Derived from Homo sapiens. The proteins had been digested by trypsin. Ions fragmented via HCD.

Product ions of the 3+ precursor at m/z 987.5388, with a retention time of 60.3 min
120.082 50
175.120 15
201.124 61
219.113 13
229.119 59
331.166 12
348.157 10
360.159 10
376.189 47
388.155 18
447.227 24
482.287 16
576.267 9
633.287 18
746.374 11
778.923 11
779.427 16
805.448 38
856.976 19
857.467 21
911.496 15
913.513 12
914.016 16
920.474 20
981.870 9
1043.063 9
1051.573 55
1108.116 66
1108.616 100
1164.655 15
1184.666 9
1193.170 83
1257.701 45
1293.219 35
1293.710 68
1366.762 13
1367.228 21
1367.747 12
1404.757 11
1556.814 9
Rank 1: DLFAEGLLEFLRPAVQQLDSHVHAVR
Assignment confidence: 99%
PTMs: none; Monoisotopic mass: 2959.5668 Da; Error: +9.4 ppm; Share of listed intensity explained: 90%; Backbone bonds with an ion: 14 of 25; From protein: SNARE-associated protein Snapin (SNAPIN, O95295); Protein positions: 23-48; Order taken from the database: D1-L2, E9-F10, P13-L18, S20-V22, H23-V25
Assigned peaks:
y19++ iso1 1108.616
y21++ 1193.170
y23++ iso1 1293.710
y19++ 1108.116
a2 201.124
b2 229.119
y18++ 1051.573
immonium F 120.082
b3 376.189
y22++ 1257.701
y7 805.448
y23++ 1293.219
b4 447.227
y8 920.474
y15++ 856.976
b6 633.287
y4 482.287
y14++ iso1 779.427
y16++ iso1 914.016
y1 175.120
y24+++ 911.496
y20++ 1164.655
internal FA 219.113
y16++ 913.513
b7 746.374
y14++ 778.923
b12 1404.757
internal FAE 348.157
p-NH3+++ 981.870
b5 576.267
y21-NH3++ 1184.666
y18-NH3++ 1043.063